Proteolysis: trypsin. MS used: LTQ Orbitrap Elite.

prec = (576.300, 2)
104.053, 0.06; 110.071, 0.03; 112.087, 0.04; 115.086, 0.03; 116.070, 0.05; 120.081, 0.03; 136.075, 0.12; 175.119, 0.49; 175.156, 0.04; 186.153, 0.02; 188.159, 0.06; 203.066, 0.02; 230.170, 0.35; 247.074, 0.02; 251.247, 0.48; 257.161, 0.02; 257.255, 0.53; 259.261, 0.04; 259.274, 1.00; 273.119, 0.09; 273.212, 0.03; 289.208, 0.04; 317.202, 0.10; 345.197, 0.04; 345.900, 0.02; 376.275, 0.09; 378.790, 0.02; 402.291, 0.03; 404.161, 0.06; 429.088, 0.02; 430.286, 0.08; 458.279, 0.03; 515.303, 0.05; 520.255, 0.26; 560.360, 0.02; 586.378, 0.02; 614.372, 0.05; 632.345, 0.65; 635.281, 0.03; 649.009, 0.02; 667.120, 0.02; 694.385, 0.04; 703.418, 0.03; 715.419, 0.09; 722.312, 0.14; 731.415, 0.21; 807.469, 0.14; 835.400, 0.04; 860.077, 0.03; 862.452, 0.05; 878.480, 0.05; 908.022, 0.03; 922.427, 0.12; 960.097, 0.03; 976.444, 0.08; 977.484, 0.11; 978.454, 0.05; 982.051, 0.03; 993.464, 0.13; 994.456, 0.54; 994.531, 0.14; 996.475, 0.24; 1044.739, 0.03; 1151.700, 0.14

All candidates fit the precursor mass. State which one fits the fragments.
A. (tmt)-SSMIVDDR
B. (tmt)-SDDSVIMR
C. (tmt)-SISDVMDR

Best fit: C

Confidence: 99%
Labelled peaks:
104.053: imm(M)
112.087: imm(R-NH3)
175.119: y1
230.170: tag ion
273.119: y2-NH3
289.208: a1
317.202: b1
402.291: a2
404.161: y3-NH3
430.286: b2
520.255: y4
632.345: b4
635.281: y5
703.418: a5
722.312: y6
731.415: b5
835.400: y7
862.452: b6
977.484: b7